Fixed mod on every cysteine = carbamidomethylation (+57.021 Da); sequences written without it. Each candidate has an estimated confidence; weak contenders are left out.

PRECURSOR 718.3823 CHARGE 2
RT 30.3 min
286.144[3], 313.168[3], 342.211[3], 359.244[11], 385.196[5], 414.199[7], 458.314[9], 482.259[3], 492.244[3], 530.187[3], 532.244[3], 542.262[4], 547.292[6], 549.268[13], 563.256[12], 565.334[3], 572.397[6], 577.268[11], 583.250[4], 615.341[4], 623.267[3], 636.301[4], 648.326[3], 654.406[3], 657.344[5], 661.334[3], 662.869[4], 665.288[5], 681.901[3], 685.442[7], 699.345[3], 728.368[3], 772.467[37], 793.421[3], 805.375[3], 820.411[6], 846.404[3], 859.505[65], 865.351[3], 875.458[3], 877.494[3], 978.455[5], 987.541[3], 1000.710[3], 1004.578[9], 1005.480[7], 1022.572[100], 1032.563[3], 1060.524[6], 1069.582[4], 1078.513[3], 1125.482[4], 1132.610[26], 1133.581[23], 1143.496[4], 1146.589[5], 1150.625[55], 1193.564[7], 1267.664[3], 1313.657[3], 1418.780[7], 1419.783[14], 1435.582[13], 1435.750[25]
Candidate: DGIQYSSNLVALR, very high, 99%
Formula: C62H102N18O21
Theoretical neutral mass: 1434.7467 Da
Error: +2.3 ppm
Cleavages seen: 7 of 12
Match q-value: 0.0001
Residues the ladder does not order: D1-I3, N8-L9, A11-R13
Explained peaks:
286.144[3] [b3], 313.168[3] [?], 342.211[3] [y3-NH3], 359.244[11] [y3], 385.196[5] [?], 414.199[7] [b4], 458.314[9] [y4], 482.259[3] [?], 492.244[3] [?], 530.187[3] [?], 532.244[3] [?], 542.262[4] [?], 547.292[6] [?], 549.268[13] [a5], 563.256[12] [?], 565.334[3] [?], 572.397[6] [?], 577.268[11] [b5], 583.250[4] [?], 615.341[4] [?], 623.267[3] [?], 636.301[4] [?], 648.326[3] [?], 654.406[3] [?], 657.344[5] [?], 661.334[3] [?], 662.869[4] [?], 665.288[5] [?], 681.901[3] [?], 685.442[7] [y6], 699.345[3] [?], 728.368[3] [?], 772.467[37] [y7], 793.421[3] [?], 805.375[3] [?], 820.411[6] [?], 846.404[3] [?], 859.505[65] [y8], 865.351[3] [?], 875.458[3] [?], 877.494[3] [?], 978.455[5] [b9], 987.541[3] [?], 1000.710[3] [?], 1004.578[9] [y9-H2O], 1005.480[7] [?], 1022.572[100] [y9], 1032.563[3] [?], 1060.524[6] [b10-NH3], 1069.582[4] [?], 1078.513[3] [?], 1125.482[4] [?], 1132.610[26] [y10-H2O], 1133.581[23] [?], 1143.496[4] [?], 1146.589[5] [?], 1150.625[55] [y10], 1193.564[7] [?], 1267.664[3] [?], 1313.657[3] [?], 1418.780[7] [?], 1419.783[14] [?], 1435.582[13] [?], 1435.750[25] [?]

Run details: The sample is from Phytophthora nicotianae. The study asks which membrane proteins of Phytophthora parasitica zoospores could mediate environmental sensing, and whether they are polarized between flagella and cell body. Flagella and cell bodies were separated by vortexing, enriched for membrane proteins, gel-fractionated into bands and analysed by label-free LC-MS/MS in four biological replicates per fraction. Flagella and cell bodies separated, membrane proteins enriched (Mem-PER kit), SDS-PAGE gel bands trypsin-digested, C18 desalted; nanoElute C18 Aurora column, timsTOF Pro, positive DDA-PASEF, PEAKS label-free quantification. Experimental condition: material: zoospore flagella membrane fraction; time: zoospore stage; medium: V8 liquid medium, then 2% water agar for 7 days, zoospores released in water; extract: membrane-enriched (Mem-PER), SDS-PAGE gel band in-gel tryptic digest. Digestion: trypsin. The mass spectrometer was timsTOF Pro.